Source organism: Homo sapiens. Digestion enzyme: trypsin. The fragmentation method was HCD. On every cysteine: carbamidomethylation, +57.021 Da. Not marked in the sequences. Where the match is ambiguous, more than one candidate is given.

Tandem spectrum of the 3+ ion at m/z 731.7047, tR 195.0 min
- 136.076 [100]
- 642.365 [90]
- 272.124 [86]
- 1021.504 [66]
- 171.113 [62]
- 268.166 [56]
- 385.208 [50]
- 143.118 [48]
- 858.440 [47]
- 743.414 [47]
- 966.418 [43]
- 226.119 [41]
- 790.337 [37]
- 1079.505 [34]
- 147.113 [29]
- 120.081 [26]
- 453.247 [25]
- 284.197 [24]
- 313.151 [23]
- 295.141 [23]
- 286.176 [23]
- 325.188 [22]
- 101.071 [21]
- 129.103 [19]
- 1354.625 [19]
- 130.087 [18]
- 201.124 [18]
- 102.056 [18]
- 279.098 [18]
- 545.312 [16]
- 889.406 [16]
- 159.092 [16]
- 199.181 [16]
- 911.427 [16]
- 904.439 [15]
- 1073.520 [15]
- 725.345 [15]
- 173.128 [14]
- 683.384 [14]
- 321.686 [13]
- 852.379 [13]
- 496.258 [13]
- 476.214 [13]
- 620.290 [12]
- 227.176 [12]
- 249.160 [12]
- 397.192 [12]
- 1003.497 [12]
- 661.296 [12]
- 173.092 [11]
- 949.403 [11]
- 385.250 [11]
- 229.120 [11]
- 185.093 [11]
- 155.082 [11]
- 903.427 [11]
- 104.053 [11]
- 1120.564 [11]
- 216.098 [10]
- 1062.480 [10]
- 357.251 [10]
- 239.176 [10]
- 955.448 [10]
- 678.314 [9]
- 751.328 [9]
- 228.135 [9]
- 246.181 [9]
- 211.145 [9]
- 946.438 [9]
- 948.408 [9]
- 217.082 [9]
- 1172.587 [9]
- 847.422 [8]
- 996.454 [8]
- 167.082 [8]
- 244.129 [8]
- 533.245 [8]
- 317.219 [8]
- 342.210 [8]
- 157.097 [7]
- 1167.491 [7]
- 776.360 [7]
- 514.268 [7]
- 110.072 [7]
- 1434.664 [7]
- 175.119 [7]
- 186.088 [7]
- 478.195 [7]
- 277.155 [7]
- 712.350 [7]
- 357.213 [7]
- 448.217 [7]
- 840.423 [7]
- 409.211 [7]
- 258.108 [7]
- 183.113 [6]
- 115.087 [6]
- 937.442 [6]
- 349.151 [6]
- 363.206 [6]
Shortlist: {"GLLPSQYGQEVYDTPPMAVK": "almost certain, 99%"}
Modifications: none | Calculated monoisotopic mass: 2192.0824 Da | Organism: Homo sapiens | Measured neutral mass: 2192.092 Da
Peak annotations: 136.076 immonium Y, 642.365 y6, 1021.504 y9, 171.113 b2, 143.118 a2, 858.440 y8, 743.414 y7, 147.113 y1, 284.197 b3, 313.151 PSQ internal, 295.141 PSQ-H2O internal, 101.071 immonium Q, 129.103 y1-H2O, 130.087 y1-NH3, 102.056 immonium E, 545.312 y5, 1073.520 b10, 321.686 y6++, 496.258 PPMAV internal, 476.214 PSQY internal, 397.192 PPMA internal, 1003.497 y9-H2O, 661.296 PSQYGQ internal, 104.053 immonium M, 1120.564 y10, 955.448 y17++, 246.181 y2, 1172.587 b11, 317.219 y3, 478.195 YGQE internal, 840.423 y8-H2O, 349.151 QYG internal, 363.206 y7-H2O++